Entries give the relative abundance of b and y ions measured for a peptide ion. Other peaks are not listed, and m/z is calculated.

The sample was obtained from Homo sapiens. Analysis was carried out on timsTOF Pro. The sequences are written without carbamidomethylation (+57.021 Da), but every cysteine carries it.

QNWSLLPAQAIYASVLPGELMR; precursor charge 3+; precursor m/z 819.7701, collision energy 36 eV
• pic 605.308 intensité 47 y5
• pic 629.304 intensité 72 b5
• pic 702.360 intensité 100 y6
• pic 742.388 intensité 72 b6
• pic 914.513 intensité 50 y8
• pic 1001.545 intensité 34 y9
• pic 1072.582 intensité 28 y10

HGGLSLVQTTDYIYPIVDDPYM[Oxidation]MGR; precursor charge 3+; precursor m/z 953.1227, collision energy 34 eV
• pic 363.181 intensité 53 y3
• pic 385.670 intensité 64 y6 2+
• pic 396.722 intensité 74 b8 2+
• pic 447.246 intensité 53 b9 2+
• pic 550.231 intensité 70 y9 2+
• pic 565.309 intensité 45 b6
• pic 636.815 intensité 66 b12 2+
• pic 655.299 intensité 59 y11 2+
• pic 664.378 intensité 29 b7
• pic 693.357 intensité 59 b13 2+
• pic 736.831 intensité 36 y12 2+
• pic 770.332 intensité 41 y6
• pic 774.888 intensité 100 b14 2+
• pic 792.436 intensité 92 b8
• pic 823.415 intensité 77 b15 2+
• pic 874.905 intensité 59 y14 2+
• pic 885.359 intensité 59 y7
• pic 893.484 intensité 14 b9
• pic 929.491 intensité 14 b17 2+
• pic 987.004 intensité 16 b18 2+
• pic 1000.386 intensité 84 y8
• pic 1033.466 intensité 54 y17 2+
• pic 1097.495 intensité 67 y18 2+
• pic 1099.455 intensité 34 y9
• pic 1109.559 intensité 49 b11
• pic 1212.539 intensité 53 y10
• pic 1272.622 intensité 36 b12
• pic 1309.592 intensité 84 y11
• pic 1385.706 intensité 33 b13
• pic 1548.769 intensité 56 b14

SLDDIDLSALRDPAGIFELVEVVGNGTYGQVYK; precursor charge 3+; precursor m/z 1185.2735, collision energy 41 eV
• pic 537.303 intensité 54 y4
• pic 594.325 intensité 37 y5
• pic 757.388 intensité 49 y6
• pic 826.928 intensité 62 b16 2+
• pic 915.457 intensité 47 y8
• pic 1029.500 intensité 53 y9
• pic 1043.526 intensité 6 b10
• pic 1086.521 intensité 52 y10
• pic 1135.581 intensité 15 b21 2+
• pic 1185.115 intensité 46 b22 2+
• pic 1185.590 intensité 100 y11

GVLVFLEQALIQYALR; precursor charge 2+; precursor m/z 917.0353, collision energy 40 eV
• pic 270.181 intensité 31 b3
• pic 288.203 intensité 20 y2
• pic 359.240 intensité 55 y3
• pic 369.250 intensité 100 b4
• pic 516.318 intensité 53 b5
• pic 522.303 intensité 47 y4
• pic 629.402 intensité 64 b6
• pic 650.362 intensité 32 y5
• pic 758.445 intensité 45 b7
• pic 763.446 intensité 60 y6
• pic 876.530 intensité 47 y7
• pic 886.503 intensité 70 b8
• pic 947.567 intensité 44 y8
• pic 957.540 intensité 37 b9
• pic 1070.625 intensité 65 b10
• pic 1075.626 intensité 47 y9
• pic 1183.708 intensité 13 b11
• pic 1204.668 intensité 68 y10
• pic 1317.753 intensité 34 y11
• pic 1474.830 intensité 15 b13
• pic 1545.868 intensité 17 b14

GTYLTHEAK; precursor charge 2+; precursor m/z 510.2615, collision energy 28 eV
• pic 218.150 intensité 26 y2
• pic 347.193 intensité 70 y3
• pic 435.224 intensité 31 b4
• pic 484.251 intensité 100 y4
• pic 536.271 intensité 32 b5
• pic 585.299 intensité 59 y5
• pic 673.330 intensité 8 b6
• pic 698.383 intensité 68 y6
• pic 802.373 intensité 29 b7
• pic 861.446 intensité 39 y7
• pic 873.410 intensité 41 b8

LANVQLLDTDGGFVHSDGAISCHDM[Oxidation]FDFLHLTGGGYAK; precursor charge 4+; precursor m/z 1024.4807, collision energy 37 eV
• pic 398.240 intensité 80 b4
• pic 526.298 intensité 59 b5
• pic 582.314 intensité 100 y11 2+
• pic 639.382 intensité 85 b6
• pic 752.466 intensité 58 b7